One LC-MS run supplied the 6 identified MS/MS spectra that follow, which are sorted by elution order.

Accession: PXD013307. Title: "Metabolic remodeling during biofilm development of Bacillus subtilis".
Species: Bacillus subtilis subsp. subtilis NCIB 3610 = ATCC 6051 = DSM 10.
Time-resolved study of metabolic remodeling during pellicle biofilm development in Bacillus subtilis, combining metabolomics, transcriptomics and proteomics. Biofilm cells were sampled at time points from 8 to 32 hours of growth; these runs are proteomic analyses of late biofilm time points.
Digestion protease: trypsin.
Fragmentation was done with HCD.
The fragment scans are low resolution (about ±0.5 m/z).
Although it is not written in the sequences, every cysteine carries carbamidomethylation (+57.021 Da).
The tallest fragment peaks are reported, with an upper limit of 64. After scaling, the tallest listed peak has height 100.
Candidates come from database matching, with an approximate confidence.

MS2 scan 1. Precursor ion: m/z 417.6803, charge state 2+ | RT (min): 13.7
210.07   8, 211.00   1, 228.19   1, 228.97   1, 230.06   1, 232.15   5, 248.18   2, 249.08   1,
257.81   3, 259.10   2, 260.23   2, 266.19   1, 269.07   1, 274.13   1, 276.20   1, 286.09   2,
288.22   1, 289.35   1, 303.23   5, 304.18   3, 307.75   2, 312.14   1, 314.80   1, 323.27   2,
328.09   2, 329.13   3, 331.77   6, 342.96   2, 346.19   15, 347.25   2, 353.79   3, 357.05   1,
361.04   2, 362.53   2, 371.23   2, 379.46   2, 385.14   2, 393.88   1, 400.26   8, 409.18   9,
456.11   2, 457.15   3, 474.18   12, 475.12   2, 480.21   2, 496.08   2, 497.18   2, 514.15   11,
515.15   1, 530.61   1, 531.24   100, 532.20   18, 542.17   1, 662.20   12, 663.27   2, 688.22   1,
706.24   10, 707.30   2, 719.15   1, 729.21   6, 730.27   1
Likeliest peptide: DGMGQNGR (0.99)
Modified residues: none | Calculated mass: 833.3450 Da | Bonds covered: 5 of 7 | From protein: Urease subunit alpha (ureC, P77837) | Protein positions: 52-59
Peaks accounted for: [(232.15, "y2"), (286.09, "b3-H2O"), (329.13, "y3-NH3"), (331.77, "y6²⁺"), (346.19, "y3"), (457.15, "y4-NH3"), (474.18, "y4"), (475.12, "y4 isotope"), (514.15, "y5-NH3"), (515.15, "y5-NH3 isotope"), (531.24, "y5"), (532.20, "y5 isotope"), (662.20, "y6"), (663.27, "y6 isotope")]

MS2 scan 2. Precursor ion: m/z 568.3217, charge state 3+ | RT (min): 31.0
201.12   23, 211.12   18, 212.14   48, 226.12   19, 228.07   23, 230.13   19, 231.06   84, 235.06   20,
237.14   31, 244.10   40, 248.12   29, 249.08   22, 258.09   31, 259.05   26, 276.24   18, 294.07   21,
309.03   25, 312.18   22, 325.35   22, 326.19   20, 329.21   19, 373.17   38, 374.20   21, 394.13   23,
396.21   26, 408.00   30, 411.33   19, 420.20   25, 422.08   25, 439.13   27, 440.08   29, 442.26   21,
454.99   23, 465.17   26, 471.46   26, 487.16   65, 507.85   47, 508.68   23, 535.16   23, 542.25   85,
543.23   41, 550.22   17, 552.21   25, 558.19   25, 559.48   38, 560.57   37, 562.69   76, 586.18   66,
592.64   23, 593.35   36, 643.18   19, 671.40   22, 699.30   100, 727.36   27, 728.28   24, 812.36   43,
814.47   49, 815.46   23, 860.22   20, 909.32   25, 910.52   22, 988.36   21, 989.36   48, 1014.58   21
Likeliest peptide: QFNEGLSLSGKPLGKK (0.90)
Modified residues: none | Calculated mass: 1701.9414 Da | Bonds covered: 6 of 15 | From protein: Bifunctional homocysteine S-methyltransferase/5,10-methylenetetrahydrofolate reductase (yitJ, O06745) | Protein positions: 441-456
Peaks accounted for: [(248.12, "a2"), (258.09, "b2-H2O or y2-NH3"), (276.24, "b2"), (408.00, "y8²⁺"), (507.85, "y10²⁺"), (542.25, "y5"), (543.23, "y5 isotope"), (558.19, "b5-H2O"), (593.35, "y12²⁺"), (727.36, "y7"), (814.47, "y8"), (815.46, "y8 isotope"), (1014.58, "y10")]

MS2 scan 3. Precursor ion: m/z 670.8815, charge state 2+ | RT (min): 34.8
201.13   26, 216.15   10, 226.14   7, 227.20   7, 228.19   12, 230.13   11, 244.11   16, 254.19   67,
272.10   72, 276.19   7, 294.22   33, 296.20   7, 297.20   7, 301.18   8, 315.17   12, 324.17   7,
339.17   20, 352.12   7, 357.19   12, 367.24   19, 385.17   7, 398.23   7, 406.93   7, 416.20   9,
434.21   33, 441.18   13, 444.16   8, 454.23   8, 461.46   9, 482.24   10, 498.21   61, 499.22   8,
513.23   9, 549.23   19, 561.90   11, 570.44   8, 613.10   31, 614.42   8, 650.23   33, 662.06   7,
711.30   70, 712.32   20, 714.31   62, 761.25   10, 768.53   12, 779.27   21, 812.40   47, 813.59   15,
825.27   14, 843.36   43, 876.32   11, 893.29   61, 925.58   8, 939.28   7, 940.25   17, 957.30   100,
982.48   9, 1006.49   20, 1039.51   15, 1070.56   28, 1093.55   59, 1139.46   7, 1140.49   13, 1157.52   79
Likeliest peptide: LSTGGITPTGPAIR (0.90)
Modified residues: none | Calculated mass: 1339.7460 Da | Bonds covered: 6 of 13 | From protein: Uncharacterized protein YabS (yabS, P37561) | Protein positions: 204-217
Peaks accounted for: [(201.13, "b2"), (398.23, "b5-H2O"), (406.93, "y8²⁺"), (416.20, "b5"), (454.23, "y9-H2O²⁺"), (513.23, "y5"), (614.42, "y6 or y13²⁺"), (662.06, "precursor-H2O²⁺"), (711.30, "y7"), (712.32, "y7 isotope"), (812.40, "y8"), (813.59, "y8 isotope"), (925.58, "y9"), (982.48, "y10 or b11"), (1039.51, "y11"), (1140.49, "y12")]

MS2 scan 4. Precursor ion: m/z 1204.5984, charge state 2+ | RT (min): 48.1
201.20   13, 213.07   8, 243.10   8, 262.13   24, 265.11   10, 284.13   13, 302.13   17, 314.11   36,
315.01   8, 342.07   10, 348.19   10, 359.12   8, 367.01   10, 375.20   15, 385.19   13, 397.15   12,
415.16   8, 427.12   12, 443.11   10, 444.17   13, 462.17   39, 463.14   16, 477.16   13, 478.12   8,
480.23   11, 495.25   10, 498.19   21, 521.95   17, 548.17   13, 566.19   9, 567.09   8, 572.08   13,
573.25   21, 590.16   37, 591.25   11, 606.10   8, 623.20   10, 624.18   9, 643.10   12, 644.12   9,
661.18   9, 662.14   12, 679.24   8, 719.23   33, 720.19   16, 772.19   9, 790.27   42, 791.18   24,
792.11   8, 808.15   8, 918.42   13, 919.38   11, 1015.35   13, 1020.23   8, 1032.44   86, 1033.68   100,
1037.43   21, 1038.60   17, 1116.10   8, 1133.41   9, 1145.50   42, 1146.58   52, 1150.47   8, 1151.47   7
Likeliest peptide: IAETTYENDILINQAEQSLDK (0.99)
Modified residues: none | Calculated mass: 2407.1755 Da | Bonds covered: 13 of 20 | From protein: Uncharacterized protein YvbH (yvbH, O32245) | Protein positions: 132-152
Peaks accounted for: [(262.13, "y2"), (314.11, "b3"), (375.20, "y3"), (397.15, "b4-H2O"), (415.16, "b4"), (444.17, "y4-H2O"), (462.17, "y4"), (463.14, "y4 isotope"), (498.19, "b5-H2O"), (573.25, "y5-NH3 or y10²⁺"), (590.16, "y5"), (591.25, "y5 isotope"), (661.18, "b6-H2O"), (679.24, "b6"), (719.23, "y6"), (720.19, "y6 isotope"), (790.27, "y7 or b7-H2O"), (918.42, "y8"), (1032.44, "y9"), (1037.43, "b9"), (1038.60, "b9 isotope"), (1133.41, "b10-NH3"), (1145.50, "y10"), (1150.47, "b10")]

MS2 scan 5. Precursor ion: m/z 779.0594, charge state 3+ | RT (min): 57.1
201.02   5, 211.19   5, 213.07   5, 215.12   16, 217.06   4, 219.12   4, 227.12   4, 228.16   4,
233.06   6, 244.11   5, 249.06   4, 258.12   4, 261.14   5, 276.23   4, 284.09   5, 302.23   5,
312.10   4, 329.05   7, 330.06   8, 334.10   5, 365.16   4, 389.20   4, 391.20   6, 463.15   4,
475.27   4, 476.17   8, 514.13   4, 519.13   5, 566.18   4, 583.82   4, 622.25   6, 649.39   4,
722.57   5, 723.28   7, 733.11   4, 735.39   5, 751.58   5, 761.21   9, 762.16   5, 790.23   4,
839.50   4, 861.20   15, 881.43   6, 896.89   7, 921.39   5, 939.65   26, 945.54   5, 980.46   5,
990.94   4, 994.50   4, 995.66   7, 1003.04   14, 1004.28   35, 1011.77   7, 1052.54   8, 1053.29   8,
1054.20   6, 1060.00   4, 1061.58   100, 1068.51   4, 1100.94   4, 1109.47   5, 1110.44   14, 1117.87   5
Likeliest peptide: TLDEGVFEFRDLLRGEEPNV (0.99)
Modified residues: none | Calculated mass: 2334.1492 Da | Bonds covered: 7 of 19 | From protein: Methylglyoxal synthase (mgsA, P42980) | Protein positions: 118-137
Peaks accounted for: [(215.12, "b2"), (329.05, "y3"), (330.06, "b3"), (649.39, "y11²⁺"), (861.20, "y14²⁺"), (939.65, "b16²⁺"), (1004.28, "b17²⁺"), (1052.54, "b18²⁺")]

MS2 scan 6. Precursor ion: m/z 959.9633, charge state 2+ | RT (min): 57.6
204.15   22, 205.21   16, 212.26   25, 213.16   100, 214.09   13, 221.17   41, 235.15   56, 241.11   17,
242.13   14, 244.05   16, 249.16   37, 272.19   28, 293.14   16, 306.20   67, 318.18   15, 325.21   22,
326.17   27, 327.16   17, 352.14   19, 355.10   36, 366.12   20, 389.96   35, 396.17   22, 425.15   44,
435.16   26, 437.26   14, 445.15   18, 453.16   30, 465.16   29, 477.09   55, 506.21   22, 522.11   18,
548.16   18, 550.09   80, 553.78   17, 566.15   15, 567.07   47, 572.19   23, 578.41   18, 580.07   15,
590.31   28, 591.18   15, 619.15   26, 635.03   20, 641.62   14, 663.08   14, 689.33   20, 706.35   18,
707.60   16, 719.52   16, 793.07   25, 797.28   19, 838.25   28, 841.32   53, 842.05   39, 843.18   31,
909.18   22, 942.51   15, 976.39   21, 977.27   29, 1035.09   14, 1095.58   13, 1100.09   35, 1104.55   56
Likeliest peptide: TFGFIAPFEAGNTMYPR (0.90)
Modified residues: none | Calculated mass: 1917.9084 Da | Bonds covered: 5 of 16 | From protein: Probable peptide export permease protein YydJ (yydJ, Q45592) | Protein positions: 177-193
Peaks accounted for: [(221.17, "a2"), (249.16, "b2"), (272.19, "y2"), (306.20, "b3"), (435.16, "y3 or b4-H2O"), (453.16, "b4"), (548.16, "b5-H2O or y4-H2O"), (566.15, "y4 or b5"), (706.35, "a7"), (838.25, "y7")]